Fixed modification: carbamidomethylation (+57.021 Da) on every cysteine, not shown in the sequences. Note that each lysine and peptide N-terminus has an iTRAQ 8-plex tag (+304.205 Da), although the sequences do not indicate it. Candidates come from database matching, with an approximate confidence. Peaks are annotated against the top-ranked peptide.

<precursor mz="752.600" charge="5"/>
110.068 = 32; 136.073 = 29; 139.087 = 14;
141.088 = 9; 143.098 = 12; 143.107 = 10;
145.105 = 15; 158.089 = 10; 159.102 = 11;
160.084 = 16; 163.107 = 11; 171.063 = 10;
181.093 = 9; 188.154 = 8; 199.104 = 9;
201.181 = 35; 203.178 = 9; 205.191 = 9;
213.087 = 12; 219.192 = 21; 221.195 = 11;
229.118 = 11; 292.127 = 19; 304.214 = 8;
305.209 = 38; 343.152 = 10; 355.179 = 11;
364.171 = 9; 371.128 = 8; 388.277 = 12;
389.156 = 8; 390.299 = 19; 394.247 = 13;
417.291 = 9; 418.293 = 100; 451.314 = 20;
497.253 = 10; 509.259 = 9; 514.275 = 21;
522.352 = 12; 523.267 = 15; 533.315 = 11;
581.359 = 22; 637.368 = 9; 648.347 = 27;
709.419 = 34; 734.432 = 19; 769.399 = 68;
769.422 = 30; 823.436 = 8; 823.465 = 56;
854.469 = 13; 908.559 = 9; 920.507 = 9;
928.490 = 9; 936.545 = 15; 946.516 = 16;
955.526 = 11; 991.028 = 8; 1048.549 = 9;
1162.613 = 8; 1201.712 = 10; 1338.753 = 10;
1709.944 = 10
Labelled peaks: 110.07 imm H, 136.07 imm Y, 229.12 internal LD, 292.13 internal YQ, 390.30 a1+, 418.29 b1+, 497.25 y5-NH3+, 514.28 y5+, 581.36 b2+, 709.42 b3+, 769.40 y8+, 823.47 b4+, 908.56 a5+, 936.55 b5+, 946.52 y16-H2O++, 955.53 y16++, 991.03 y17++, 1162.61 b7-NH3+, 1201.71 y9+, 1338.75 y10+, 1709.94 y14+
Best hit: IYQNIQDGSLDLNAAESGVQHKPSAPQGGR
Confidence: 0.90
Other possibilities: none close
Protein: Ras-related protein Rab-14 (Rab14, Q91V41)
Taxon: Mus musculus
Stretches of unproven order: Q6-N13, A15-E16, S17-Q20, P23-A25, P26-R30

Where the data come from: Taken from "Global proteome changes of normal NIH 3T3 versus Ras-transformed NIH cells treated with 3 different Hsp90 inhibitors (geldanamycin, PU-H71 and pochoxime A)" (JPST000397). The biological source of the sample is Mus musculus. Recorded for this sample: material: cultured fibroblast cells; time: 24 h treatment; medium: DMEM with 10% fetal bovine serum; mixed in run: normal NIH-3T3 and Ras-transformed NIH-3T3 cells treated with vehicle (DMSO), geldanamycin, PU-H71 or pochoxime A. The protease used was trypsin. Spectrometer: TripleTOF 5600.